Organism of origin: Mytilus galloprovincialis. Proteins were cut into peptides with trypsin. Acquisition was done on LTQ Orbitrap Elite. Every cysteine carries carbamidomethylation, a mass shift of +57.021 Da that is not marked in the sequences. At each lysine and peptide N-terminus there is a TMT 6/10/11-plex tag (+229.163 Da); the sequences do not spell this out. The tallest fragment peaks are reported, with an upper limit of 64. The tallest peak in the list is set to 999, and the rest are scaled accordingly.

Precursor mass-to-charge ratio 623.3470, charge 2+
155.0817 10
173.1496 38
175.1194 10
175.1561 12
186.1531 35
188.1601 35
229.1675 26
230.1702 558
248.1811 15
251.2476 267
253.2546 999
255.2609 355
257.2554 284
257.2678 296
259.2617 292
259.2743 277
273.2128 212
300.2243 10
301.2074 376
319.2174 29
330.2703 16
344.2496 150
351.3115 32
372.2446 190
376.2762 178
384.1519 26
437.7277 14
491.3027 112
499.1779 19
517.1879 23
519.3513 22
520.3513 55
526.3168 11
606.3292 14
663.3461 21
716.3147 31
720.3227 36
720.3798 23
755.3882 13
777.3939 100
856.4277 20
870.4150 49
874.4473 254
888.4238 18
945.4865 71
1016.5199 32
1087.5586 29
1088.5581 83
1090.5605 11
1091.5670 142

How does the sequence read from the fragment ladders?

From precursor m/z 623.3470 and charge 2+, the neutral mass comes to 1244.679 Da.

y ions in order from the C-terminus, measured from water plus a proton (19.018):
y1 376.2762: +357.2584 = K(+229.16)
y2 491.3027: +115.0265 = D
y3 606.3292: +115.0265 = D
y4 663.3461: +57.0169 = G
y5 720.3798: +57.0337 = G
y6 777.3939: +57.0141 = G
y7 874.4473: +97.0534 = P
y8 945.4865: +71.0392 = A
Spacing between the final y ion and MH+: 300.20 = A with the terminal +229.16

With a proton (1.007) as the starting point, the b ladder from the N-terminus reads:
b1 301.2074: +300.2001 = A with the terminal +229.16
b2 372.2446: +71.0372 = A
b4 526.3168: +154.0722 = tentatively G + P, order unknown
b? 755.3882: +229.0714 = tentatively D + N, order unknown
b? 870.4150: +115.0268 = D
From the last b ion to the whole peptide (MH+ - H2O): 357.26 = K(+229.16)

The peptide comes out as AAPGGGDDK, calculated mass 1244.677 Da.

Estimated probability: 99%
Labelled peaks: 376.28 y1 +K, 491.30 y2 +D, 606.33 y3 +D, 663.35 y4 +G, 720.38 y5 +G, 777.39 y6 +G, 874.45 y7 +P, 437.73 y7++, 945.49 y8 +A, 301.21 b1 +A, 372.24 b2 +A, 526.32 b4 +PG, 755.39 b7 +GGD, 870.42 b8 +D, 273.21 a1, 344.25 a2, 384.15 internal PGGGD, 499.18 internal PGGGDD, 230.17 whole tag